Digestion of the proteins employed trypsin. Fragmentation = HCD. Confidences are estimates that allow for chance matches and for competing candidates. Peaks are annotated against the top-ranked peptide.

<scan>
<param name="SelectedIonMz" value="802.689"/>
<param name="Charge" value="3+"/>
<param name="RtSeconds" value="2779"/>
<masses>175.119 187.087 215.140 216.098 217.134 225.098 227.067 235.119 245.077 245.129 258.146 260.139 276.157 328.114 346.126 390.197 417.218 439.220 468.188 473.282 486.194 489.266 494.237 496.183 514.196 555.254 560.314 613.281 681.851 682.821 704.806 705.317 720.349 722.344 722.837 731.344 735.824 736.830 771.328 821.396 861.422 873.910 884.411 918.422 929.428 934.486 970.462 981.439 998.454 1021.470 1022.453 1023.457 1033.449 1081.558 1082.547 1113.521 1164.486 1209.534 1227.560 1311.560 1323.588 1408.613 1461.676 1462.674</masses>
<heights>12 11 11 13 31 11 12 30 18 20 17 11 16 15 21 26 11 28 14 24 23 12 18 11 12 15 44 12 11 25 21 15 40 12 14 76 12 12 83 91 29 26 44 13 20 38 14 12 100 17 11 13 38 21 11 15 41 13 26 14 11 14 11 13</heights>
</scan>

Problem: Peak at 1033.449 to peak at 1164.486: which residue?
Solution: The difference is 131.037, which corresponds to methionine (M), residue mass 131.040.

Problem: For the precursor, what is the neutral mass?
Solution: 2405.045 Da, where the mass equals 3 times (m/z − 1.00728).

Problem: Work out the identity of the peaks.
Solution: 276.157 (y2 +EK), 390.197 (y3 +N), 489.266 (y4 +V), 560.314 (y5 +A), 918.422 (y8 +DNE), 1033.449 (y9 +D), 1164.486 (y10 +M), 1311.560 (y11 +F), 1408.613 (y12 +P), 704.806 (y12++), 555.254 (b5), 771.328 (b7 +TD), 884.411 (b8 +L), 998.454 (b9 +N), 258.146 (y2-H2O), 187.087 (y3-NH3++), 981.439 (b9-NH3), 613.281 (b11-NH3++), 735.824 (b13-H2O++), 970.462 (a9)

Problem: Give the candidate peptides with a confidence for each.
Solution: RPADDTDLNPFMDDNEAVNEK (prob. 99%)
Probably co-isolated: ADGIHPNGVC(+57.02)STNFLTC(+57.02)SGGIAR [z=3] - 175.119 (y1), 473.282 (y5), 494.237 (b5), 720.349 (y7), 821.396 (y8), 861.422 (b9), 934.486 (y9), 1209.534 (b12)